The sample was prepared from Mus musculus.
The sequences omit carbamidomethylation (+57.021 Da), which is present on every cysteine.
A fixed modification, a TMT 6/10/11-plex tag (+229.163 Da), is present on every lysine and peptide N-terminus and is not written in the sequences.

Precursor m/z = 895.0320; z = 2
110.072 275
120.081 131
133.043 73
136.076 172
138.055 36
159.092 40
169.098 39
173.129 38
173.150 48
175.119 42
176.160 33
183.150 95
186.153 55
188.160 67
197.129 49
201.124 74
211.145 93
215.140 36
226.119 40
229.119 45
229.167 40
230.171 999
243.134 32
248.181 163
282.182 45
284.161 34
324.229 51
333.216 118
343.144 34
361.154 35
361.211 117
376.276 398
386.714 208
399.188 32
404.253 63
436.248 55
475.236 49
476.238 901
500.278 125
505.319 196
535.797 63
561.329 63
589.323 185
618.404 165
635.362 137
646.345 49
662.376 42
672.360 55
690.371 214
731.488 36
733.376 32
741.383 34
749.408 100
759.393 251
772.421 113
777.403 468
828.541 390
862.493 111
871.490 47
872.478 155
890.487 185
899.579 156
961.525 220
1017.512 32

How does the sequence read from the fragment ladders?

With a charge of 2+, the precursor at m/z 895.0320 amounts to 1788.049 Da as a neutral molecule.

y ions: C-terminus first, starting mass water plus a proton (19.018):
y1 376.276: +357.258 = K(+229.16)
y2 505.319: +129.043 = E
y3 618.404: +113.085 = L/I
y4 731.488: +113.084 = L/I
y5 828.541: +97.053 = P
y6 899.579: +71.038 = A
Gap from the last y ion to MH+: 889.48 = a gap, not read here

The b-ion series, read from the N-terminus, with a start of 1.007 (one proton):
b1 361.211: +360.204 = M with the terminal +229.16
b2 476.238: +115.027 = perhaps D
b3 589.323: +113.085 = L/I
b4 690.371: +101.048 = T
b5 777.403: +87.032 = S
b6 890.487: +113.084 = L/I
b7 961.525: +71.038 = A

So far the sequence reads M[gap 115.027]LTSLAPLLEK, with masses in place of the unread parts. L is written for L/I.

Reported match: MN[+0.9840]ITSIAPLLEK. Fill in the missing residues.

N[+0.9840] accounts for the 115.027 gap (calc. 115.027).
Whole peptide: calculated 1788.047 Da, measured 1788.049.

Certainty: very high, 99%
Fragment annotation: 169.098 is int. AP; 173.129 is int. SI-CO; 183.150 is int. PL-CO; 197.129 is int. IT-H2O; 201.124 is int. SI; 211.145 is int. PL; 215.140 is int. IT; 229.119 is int. N[+0.9840]I; 230.171 is tag ion; 243.134 is int. LE; 282.182 is int. IAP; 324.229 is int. PLL; 333.216 is a(1); 361.211 is b(1); 376.276 is y(1); 476.238 is b(2); 505.319 is y(2); 561.329 is a(3); 589.323 is b(3); 618.404 is y(3); 662.376 is a(4); 672.360 is b(4)-H2O; 690.371 is b(4); 731.488 is y(4); 749.408 is a(5); 759.393 is b(5)-H2O; 777.403 is b(5); 828.541 is y(5); 862.493 is a(6); 872.478 is b(6)-H2O; 890.487 is b(6); 899.579 is y(6); 961.525 is b(7)